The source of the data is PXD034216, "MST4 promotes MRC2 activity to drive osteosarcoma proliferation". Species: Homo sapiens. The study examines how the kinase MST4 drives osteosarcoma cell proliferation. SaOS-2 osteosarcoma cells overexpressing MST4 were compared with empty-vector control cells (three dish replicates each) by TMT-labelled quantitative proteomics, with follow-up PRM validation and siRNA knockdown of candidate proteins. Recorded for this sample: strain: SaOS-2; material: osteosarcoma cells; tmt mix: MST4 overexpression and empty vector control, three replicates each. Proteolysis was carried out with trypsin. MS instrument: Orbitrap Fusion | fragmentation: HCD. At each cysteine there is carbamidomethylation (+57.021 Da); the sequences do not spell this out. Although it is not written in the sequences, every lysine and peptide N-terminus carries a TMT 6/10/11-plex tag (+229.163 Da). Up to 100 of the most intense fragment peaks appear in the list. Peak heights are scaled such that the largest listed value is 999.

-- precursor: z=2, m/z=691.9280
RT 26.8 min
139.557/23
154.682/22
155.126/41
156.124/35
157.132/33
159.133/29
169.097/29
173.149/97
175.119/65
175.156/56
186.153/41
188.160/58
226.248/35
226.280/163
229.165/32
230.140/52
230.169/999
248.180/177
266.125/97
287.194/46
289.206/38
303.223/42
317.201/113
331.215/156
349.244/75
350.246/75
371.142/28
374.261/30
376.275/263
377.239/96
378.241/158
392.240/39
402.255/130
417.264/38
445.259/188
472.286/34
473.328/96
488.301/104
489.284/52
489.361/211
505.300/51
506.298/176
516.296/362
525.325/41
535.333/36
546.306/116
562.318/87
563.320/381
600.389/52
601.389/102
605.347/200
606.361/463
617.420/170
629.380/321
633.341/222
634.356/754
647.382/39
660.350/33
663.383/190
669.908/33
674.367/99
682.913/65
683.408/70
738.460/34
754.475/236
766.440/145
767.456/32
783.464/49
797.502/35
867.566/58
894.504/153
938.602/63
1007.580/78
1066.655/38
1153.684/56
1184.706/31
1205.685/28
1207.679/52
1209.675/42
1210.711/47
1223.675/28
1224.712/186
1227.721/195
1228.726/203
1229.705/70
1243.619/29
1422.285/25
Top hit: SQAIHQLK
Confidence: 99%
Competing matches: none in contention
Modified residues: only the fixed ones | Elemental formula: C56[13C]8H109N15[15N]2O16 | Precursor error: -2.4 ppm | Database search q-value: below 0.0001 | Source protein: Lysine--tRNA ligase (KARS1, Q15046) | Species: Homo sapiens | Observed mass: 1381.841 Da
Assigned peaks: 376.275 y1 | 489.361 y2 | 617.420 y3 | 754.475 y4 | 867.566 y5 | 938.602 y6 | 1066.655 y7 | 317.201 b1 | 445.259 b2 | 516.296 b3 | 629.380 b4 | 766.440 b5 | 894.504 b6 | 1007.580 b7 | 600.389 y3-NH3 | 525.325 y7-NH3++ | 289.206 a1 | 417.264 a2 | 488.301 a3 | 601.389 a4 | 683.408 precursor-NH3++ | 230.169 intact tag